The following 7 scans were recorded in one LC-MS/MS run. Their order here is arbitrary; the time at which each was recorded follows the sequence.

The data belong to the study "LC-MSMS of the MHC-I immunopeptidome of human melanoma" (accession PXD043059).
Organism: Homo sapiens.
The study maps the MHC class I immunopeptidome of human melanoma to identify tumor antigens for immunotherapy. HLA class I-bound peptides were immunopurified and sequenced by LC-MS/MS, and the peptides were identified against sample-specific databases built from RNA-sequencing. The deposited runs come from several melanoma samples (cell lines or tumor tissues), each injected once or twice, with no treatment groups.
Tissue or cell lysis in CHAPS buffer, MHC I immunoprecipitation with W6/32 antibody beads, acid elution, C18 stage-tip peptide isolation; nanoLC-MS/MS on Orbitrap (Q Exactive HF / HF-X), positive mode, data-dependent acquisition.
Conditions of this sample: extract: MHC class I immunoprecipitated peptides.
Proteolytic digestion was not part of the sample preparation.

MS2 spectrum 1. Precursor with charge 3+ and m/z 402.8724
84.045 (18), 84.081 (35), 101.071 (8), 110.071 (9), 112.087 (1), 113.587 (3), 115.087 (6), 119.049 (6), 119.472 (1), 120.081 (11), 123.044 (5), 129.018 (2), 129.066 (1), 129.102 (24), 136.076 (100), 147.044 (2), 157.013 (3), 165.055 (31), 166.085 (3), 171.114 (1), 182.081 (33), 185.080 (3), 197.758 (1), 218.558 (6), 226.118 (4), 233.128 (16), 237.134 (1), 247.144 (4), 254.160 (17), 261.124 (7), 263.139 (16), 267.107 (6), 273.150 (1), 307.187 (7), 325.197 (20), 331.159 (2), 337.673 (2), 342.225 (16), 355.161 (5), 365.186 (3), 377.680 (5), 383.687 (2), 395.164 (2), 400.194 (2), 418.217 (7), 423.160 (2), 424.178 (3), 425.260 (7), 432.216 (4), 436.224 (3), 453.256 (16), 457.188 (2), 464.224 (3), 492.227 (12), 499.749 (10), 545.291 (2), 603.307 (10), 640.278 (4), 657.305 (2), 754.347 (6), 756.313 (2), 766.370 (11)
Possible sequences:
- RPAQPQEHPF (prob. 0.99)
What each peak is: imm E-H2O at 84.045, imm Q at 101.071, imm H at 110.071, imm R-NH3 at 112.087, imm F at 120.081, y1 at 166.085, b2-NH3 at 237.134, b2 at 254.160, y2 at 263.139, b3-H2O at 307.187, b3 at 325.197, internal PQE at 355.161, y6++ at 377.680, internal QEH at 395.164, y3 at 400.194, a4 at 425.260, b4-NH3 at 436.224, b4 at 453.256, b8-NH3++ at 464.224, y5-NH3 at 640.278, y5 at 657.305, y6 at 754.347
Retention time: 37.4 min

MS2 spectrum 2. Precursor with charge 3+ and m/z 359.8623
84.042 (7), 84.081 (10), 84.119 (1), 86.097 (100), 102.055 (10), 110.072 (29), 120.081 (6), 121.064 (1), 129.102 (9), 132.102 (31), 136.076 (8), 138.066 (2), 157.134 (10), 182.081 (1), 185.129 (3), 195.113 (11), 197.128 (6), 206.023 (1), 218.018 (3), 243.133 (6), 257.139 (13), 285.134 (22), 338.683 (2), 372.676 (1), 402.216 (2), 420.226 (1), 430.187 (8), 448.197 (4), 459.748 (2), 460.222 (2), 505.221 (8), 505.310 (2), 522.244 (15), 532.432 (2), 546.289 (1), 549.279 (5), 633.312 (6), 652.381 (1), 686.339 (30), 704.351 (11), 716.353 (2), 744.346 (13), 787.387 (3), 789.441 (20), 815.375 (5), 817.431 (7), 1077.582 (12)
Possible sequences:
- HFYGKAIEL (prob. 0.99)
What each peak is: imm K-NH3 at 84.081, imm L/I at 86.097, imm E at 102.055, imm H at 110.072, imm F at 120.081, y1 at 132.102, imm Y at 136.076, internal AI-CO at 157.134, internal AI at 185.129, y2-H2O at 243.133, a2 at 257.139, b2 at 285.134, internal YGKA at 420.226, b3-H2O at 430.187, b3 at 448.197, b4 at 505.221, b5 at 633.312, b6-H2O at 686.339, b6 at 704.351, a7 at 789.441, b7 at 817.431
Retention time: 61.8 min

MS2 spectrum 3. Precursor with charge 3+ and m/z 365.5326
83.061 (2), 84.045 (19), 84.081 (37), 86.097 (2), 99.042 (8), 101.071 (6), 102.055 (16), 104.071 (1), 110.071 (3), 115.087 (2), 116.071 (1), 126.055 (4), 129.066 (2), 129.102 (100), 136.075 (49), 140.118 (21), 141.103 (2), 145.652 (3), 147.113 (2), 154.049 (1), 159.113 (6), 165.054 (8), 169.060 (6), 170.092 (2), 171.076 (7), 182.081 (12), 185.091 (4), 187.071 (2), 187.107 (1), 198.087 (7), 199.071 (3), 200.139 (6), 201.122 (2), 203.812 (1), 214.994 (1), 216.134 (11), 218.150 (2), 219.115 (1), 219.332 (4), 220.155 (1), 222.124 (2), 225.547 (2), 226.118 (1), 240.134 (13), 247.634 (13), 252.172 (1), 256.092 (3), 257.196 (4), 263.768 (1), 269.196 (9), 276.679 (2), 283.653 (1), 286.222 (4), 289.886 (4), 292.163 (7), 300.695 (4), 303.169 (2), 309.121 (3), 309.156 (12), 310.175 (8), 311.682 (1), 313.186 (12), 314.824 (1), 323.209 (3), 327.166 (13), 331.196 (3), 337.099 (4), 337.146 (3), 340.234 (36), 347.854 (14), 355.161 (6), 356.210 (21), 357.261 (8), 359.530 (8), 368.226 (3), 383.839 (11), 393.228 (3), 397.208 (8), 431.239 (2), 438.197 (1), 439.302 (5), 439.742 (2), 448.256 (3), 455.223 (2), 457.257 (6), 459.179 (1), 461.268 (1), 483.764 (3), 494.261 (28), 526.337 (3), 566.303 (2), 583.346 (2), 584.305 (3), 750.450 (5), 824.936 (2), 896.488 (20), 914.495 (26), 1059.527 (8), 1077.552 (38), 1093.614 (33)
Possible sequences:
- QSEKKPSKY (prob. 0.99)
What each peak is: imm E-H2O at 84.045, imm K-NH3 at 84.081, a1 at 101.071, imm E at 102.055, imm Y at 136.075, y1 at 182.081, b2-H2O at 198.087, b2-NH3 at 199.071, y4++ at 247.634, b5-H2O++ at 292.163, y5-NH3++ at 303.169, y2 at 310.175, y5++ at 311.682, internal KPS at 313.186, p-H2O+++ at 359.530, y3 at 397.208, b8-H2O++ at 448.256, b4-H2O at 455.223, b8++ at 457.257, y8++ at 483.764, y4 at 494.261, b5-NH3 at 584.305, y6 at 750.450, b8-NH3 at 896.488
Retention time: 11.5 min

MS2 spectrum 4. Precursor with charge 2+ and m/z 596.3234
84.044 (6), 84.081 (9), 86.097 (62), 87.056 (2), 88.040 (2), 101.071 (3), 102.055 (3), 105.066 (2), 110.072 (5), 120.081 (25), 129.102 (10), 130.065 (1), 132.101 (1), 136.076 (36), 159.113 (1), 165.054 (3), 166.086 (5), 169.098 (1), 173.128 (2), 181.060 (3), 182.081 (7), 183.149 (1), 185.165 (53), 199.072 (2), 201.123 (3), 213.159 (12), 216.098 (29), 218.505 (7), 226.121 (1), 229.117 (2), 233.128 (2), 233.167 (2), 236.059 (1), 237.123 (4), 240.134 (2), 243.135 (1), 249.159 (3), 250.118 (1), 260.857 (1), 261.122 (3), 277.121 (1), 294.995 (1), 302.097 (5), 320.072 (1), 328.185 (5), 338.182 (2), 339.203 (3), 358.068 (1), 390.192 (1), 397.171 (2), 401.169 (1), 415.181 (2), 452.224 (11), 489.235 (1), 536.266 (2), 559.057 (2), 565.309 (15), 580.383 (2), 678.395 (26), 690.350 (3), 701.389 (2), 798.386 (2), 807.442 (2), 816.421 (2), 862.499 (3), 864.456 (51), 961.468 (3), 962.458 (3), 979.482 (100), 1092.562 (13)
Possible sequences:
- VLDGELLNRY (prob. 0.99)
What each peak is: imm E-H2O at 84.044, imm L/I at 86.097, imm N at 87.056, imm D at 88.040, imm E at 102.055, imm Y at 136.076, y1 at 182.081, a2 at 185.165, internal LD-CO at 201.123, b2 at 213.159, internal LD at 229.117, internal EL at 243.135, internal DGE at 302.097, b3 at 328.185, y2 at 338.182, internal LDGE at 415.181, y3 at 452.224, y4 at 565.309, y5 at 678.395, y6 at 807.442, y7 at 864.456, y8-H2O at 961.468, y8-NH3 at 962.458, y8 at 979.482, y9 at 1092.562
Retention time: 74.4 min

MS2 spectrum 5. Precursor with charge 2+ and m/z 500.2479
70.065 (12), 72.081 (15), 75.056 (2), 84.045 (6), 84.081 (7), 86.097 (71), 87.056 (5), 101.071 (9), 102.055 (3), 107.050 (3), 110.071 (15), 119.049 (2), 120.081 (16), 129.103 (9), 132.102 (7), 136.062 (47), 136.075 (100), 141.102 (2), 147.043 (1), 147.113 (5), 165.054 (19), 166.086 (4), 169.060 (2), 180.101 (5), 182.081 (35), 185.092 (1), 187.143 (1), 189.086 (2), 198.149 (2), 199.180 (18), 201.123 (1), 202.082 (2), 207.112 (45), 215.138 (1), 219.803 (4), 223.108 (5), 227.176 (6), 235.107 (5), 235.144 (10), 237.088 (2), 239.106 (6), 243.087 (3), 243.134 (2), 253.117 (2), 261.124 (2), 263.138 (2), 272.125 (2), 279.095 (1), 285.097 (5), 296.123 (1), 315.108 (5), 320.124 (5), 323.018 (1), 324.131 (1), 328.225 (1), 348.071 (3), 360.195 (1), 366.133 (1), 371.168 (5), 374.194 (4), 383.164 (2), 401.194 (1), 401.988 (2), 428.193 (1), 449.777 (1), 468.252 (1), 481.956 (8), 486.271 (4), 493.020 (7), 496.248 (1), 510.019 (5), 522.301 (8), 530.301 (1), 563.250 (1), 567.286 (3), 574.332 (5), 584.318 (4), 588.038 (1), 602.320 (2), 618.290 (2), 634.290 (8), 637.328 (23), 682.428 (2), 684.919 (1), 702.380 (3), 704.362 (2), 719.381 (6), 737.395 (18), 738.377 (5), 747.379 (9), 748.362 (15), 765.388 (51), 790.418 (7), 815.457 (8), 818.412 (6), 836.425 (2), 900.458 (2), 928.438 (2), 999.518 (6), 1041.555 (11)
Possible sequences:
- AYQDRLAY (prob. 0.99)
What each peak is: imm Q-NH3 at 84.045, imm L/I at 86.097, imm Q at 101.071, imm Y at 136.075, y1 at 182.081, a2 at 207.112, b2 at 235.107, y2 at 253.117, b6++ at 374.194, b7-NH3++ at 401.194, y4 at 522.301, b5 at 634.290, y5 at 637.328, a6 at 719.381, b6 at 747.379, y6-NH3 at 748.362, y6 at 765.388, a7 at 790.418, b7 at 818.412, y7 at 928.438
Retention time: 50.8 min

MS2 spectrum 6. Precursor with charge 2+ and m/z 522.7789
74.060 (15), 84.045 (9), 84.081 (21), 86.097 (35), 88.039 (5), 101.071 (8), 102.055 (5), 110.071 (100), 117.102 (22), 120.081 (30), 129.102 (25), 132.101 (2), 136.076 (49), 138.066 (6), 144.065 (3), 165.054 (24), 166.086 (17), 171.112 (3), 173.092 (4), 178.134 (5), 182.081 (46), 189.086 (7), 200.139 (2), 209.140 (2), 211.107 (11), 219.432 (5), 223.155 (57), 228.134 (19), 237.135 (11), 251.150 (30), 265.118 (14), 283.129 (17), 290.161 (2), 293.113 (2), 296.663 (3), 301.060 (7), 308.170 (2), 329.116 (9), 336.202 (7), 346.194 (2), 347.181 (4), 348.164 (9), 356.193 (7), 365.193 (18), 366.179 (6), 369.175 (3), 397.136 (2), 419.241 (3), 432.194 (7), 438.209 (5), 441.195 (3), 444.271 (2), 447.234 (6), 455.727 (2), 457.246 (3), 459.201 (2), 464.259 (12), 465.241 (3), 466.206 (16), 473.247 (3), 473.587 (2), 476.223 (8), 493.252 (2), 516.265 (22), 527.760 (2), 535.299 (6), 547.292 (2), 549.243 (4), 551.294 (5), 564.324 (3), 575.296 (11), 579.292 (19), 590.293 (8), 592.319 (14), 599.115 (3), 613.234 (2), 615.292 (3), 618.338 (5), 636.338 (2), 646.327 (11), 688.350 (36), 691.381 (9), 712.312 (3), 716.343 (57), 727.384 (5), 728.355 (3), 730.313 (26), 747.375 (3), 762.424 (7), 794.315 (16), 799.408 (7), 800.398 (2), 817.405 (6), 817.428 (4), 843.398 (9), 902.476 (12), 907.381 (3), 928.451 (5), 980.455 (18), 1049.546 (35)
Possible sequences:
- VQQVHVATY (prob. 0.99)
What each peak is: imm T at 74.060, imm Q-NH3 at 84.045, imm Q at 101.071, imm H at 110.071, imm Y at 136.076, y1 at 182.081, a2 at 200.139, b2-NH3 at 211.107, b2 at 228.134, y2-H2O at 265.118, y2 at 283.129, b5++ at 296.663, internal HVA at 308.170, internal VHV at 336.202, b6++ at 346.194, b3 at 356.193, internal QVH at 365.193, internal QVHV at 464.259, y8++ at 473.247, internal QQVH at 493.252, a5 at 564.324, b5-NH3 at 575.296, y5 at 590.293, b5 at 592.319, b6 at 691.381, b7 at 762.424, y7-H2O at 799.408, y7-NH3 at 800.398, y7 at 817.428, y8-NH3 at 928.451
Another precursor seems to contribute: HIDVGGHM(+15.99)Y, 2+, precursor 522.73. Ions: b2 at 251.150, y2 at 329.116, b3 at 366.179, b6 at 579.292, b7 at 716.343, y7 at 794.315
Retention time: 47.8 min

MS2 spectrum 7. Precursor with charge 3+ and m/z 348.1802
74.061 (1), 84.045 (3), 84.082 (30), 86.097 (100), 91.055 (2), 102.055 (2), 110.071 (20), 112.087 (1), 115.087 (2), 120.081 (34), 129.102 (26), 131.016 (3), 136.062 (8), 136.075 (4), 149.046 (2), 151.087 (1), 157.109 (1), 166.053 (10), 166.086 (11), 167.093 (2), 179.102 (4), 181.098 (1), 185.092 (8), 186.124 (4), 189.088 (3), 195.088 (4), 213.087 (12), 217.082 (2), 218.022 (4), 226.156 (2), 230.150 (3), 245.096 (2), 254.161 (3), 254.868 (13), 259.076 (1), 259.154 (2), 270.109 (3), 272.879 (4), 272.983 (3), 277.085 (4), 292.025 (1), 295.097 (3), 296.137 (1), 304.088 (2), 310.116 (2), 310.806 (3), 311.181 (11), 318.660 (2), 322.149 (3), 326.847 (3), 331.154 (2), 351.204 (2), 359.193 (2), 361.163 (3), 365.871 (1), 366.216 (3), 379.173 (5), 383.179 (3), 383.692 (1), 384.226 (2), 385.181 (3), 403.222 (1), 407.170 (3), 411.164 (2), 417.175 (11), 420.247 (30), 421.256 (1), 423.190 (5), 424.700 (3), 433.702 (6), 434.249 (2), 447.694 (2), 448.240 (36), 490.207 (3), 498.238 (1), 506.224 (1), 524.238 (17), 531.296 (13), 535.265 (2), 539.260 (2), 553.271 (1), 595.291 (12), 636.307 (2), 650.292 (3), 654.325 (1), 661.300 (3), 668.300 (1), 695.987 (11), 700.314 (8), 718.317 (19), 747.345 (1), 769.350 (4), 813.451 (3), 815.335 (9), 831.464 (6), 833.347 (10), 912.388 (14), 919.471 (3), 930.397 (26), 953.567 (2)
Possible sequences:
- RPGHPM(+15.99)GKF (prob. 0.99)
What each peak is: imm K-NH3 at 84.082, imm H at 110.071, imm R-NH3 at 112.087, imm F at 120.081, y1 at 166.086, b2 at 254.161, b3 at 311.181, p-CH4SO+++ at 326.847, y3 at 351.204, a4 at 420.247, b4 at 448.240, y4 at 498.238, y5 at 595.291, b8-CH4SO at 813.451
Another precursor seems to contribute: IPDGHTKEM(+15.99), 3+, precursor 348.50. Ions: y1 at 166.053, y2 at 295.097, y3 at 423.190, y4 at 524.238, y5 at 661.300, y6 at 718.317, y7 at 833.347, y8 at 930.397
Retention time: 19.7 min